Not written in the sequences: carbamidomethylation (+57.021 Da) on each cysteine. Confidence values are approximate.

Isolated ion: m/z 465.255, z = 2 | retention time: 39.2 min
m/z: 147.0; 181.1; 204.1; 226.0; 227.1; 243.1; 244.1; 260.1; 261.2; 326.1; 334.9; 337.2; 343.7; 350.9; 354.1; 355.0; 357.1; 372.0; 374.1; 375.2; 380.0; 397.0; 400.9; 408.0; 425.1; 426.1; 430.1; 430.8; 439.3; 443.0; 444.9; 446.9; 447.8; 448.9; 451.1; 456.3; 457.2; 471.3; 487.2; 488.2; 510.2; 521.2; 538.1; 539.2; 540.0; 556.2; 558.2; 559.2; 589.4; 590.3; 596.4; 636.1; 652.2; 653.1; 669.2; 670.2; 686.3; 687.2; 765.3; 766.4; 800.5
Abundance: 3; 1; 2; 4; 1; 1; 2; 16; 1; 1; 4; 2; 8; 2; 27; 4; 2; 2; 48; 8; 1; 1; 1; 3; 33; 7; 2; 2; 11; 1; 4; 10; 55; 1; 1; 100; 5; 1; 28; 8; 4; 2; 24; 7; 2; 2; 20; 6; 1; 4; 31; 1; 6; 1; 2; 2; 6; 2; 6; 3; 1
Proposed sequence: ENQALNLK, 99%
PTMs: none; Formula: C39H68N12O14; Theoretical neutral mass: 928.4978 Da; Bonds covered: 6 of 7; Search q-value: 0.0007; Order not shown by the fragments: E1-N2
Ion assignments:
mz,ion
147.0,y1
226.0,b2-H2O
260.1,y2
343.7,y6 2+
354.1,b3-H2O
357.1,y3-NH3
374.1,y3
375.2,y3 isotope
425.1,b4-H2O
456.3,parent-H2O 2+
487.2,y4
488.2,y4 isotope
538.1,b5-H2O
558.2,y5
559.2,y5 isotope
652.2,b6-H2O
686.3,y6
687.2,y6 isotope
765.3,b7-H2O

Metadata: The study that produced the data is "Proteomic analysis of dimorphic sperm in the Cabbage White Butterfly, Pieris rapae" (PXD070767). Species: Pieris rapae rapae. Sperm from ejaculatory duct separated by panning in PBS with protease inhibitor, pelleted; tryptic peptides on 50 cm PepMap C18, 240 min gradient, Orbitrap Fusion Lumos DDA positive mode, CID MS2; label-free quantification in Proteome Discoverer 2.4. Sample conditions: health: wild-caught adult male. Enzyme used for proteolysis: trypsin. MS2 spectra: CID, acquired on Orbitrap Fusion Lumos. Fragment m/z values are accurate only to about 0.5.